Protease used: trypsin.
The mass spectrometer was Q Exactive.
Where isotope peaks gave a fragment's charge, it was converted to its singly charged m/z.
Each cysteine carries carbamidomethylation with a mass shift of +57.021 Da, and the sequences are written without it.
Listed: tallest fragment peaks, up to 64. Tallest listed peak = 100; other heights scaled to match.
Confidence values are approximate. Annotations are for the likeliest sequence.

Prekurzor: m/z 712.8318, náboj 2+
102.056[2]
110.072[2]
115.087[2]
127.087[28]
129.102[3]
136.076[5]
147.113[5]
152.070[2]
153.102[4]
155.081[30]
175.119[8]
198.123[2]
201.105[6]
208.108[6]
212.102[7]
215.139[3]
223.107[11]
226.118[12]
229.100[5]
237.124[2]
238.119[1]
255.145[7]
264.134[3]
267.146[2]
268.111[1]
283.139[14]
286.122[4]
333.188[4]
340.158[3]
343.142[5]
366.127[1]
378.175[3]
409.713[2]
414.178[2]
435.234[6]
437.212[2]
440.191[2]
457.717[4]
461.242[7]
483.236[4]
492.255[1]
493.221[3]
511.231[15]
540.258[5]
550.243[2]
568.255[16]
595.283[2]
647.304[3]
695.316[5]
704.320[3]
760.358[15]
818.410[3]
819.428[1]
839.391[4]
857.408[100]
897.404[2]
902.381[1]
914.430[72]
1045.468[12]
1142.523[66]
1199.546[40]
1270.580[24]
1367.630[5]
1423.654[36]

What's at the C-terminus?
Arginine, written R.

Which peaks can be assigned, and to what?
175.119	y1 +R
333.188	y3 +GT
461.242	y4 +Q
647.304	y6 +GE
760.358	y7 +P(+15.99)
857.408	y8 +P
914.430	y9 +G
457.717	y9++
1045.468	y10 +M
1142.523	y11 +P
1199.546	y12 +G
1270.580	y13 +A
1367.630	y14 +P
155.081	b2 +GP
226.118	b3 +A
283.139	b4 +G
511.231	b6 +PM
568.255	b7 +G
839.391	y8-H2O
897.404	y9-NH3
208.108	b3-H2O
493.221	b6-H2O
550.243	b7-H2O
127.087	a2
198.123	a3
255.145	a4
483.236	a6
540.258	a7
704.320	parent-NH3++
201.105	int PM-CO
229.100	int PM
286.122	int GPM
343.142	int GPMG
102.056	E immonium

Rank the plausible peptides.
GPAGPMGPP(+15.99)GEQGTR
Estimated confidence: 0.99

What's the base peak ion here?
m/z 857.408 corresponds to y8, i.e. the last 8 residues (PPGEQGTR), charge 1+.

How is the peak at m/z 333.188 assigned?
m/z 333.188 is y3: the last 3 residues (GTR), charge 1+.

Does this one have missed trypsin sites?
It has none.

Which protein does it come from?
Collagen type II, alpha 1 (col2a1a, Q2LDA1), residues 124 to 138.